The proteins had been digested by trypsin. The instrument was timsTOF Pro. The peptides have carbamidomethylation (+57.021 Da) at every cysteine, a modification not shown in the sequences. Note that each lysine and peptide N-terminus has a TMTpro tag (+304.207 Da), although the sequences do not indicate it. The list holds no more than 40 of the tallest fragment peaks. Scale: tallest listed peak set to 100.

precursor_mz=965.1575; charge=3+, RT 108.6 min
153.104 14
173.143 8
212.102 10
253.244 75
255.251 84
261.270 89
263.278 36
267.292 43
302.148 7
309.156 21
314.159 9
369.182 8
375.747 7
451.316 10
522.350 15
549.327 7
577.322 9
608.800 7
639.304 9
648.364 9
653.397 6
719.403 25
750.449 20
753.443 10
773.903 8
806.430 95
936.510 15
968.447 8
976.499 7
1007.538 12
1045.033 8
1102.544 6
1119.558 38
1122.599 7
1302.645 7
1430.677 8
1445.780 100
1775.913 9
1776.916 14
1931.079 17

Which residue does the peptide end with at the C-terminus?
Lysine, i.e. K.

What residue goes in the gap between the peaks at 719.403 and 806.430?
The separation is 87.027, consistent with serine (S) at residue mass 87.032.

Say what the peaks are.
451.316 → y1
522.350 → y2
653.397 → y3
750.449 → y4
936.510 → y6
1007.538 → y7
1445.780 → y13
773.903 → y14++
577.322 → b4
648.364 → b5
719.403 → b6
806.430 → b7
1119.558 → b10
1430.677 → b13-H2O
549.327 → a4
212.102 → PGG internal

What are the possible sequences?
1. GSGAAASPTDPMTPGGLGGAEGPMAK | high

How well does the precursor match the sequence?
The mass error is -3.5 ppm, as the calculated m/z is 965.1608.